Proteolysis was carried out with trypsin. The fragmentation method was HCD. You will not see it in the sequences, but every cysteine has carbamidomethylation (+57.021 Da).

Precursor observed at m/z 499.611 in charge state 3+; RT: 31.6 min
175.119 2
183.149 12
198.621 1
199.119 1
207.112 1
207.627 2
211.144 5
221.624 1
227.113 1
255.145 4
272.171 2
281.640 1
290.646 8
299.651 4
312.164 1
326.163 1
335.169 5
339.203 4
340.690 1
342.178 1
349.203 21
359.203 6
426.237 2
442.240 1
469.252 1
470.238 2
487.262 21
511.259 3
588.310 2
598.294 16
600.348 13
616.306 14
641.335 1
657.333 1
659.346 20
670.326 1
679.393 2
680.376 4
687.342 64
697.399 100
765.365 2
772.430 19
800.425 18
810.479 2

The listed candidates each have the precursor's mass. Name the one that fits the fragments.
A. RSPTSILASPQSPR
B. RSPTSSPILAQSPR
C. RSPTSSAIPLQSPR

C, peptide RSPTSSAIPLQSPR. Matching b and y ions: 6 for A, 7 for B and 13 for C.

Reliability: almost certain
Fragment annotation: y1 (175.119), internal IP-CO (183.149), internal IP (211.144), b4++ (221.624), b2-NH3 (227.113), y2-NH3 (255.145), y2 (272.171), b6-H2O++ (299.651), b7-H2O++ (335.169), internal PLQ (339.203), y6-NH3++ (340.690), y3-NH3 (342.178), y6++ (349.203), y3 (359.203), internal PLQS (426.237), b4 (442.240), y4-H2O (469.252), y4-NH3 (470.238), y4 (487.262), b5-H2O (511.259), a6 (588.310), b6-H2O (598.294), y5 (600.348), b6 (616.306), a7 (659.346), y6-H2O (679.393), y6-NH3 (680.376), b7 (687.342), y6 (697.399), a8 (772.430), b8 (800.425), y7 (810.479)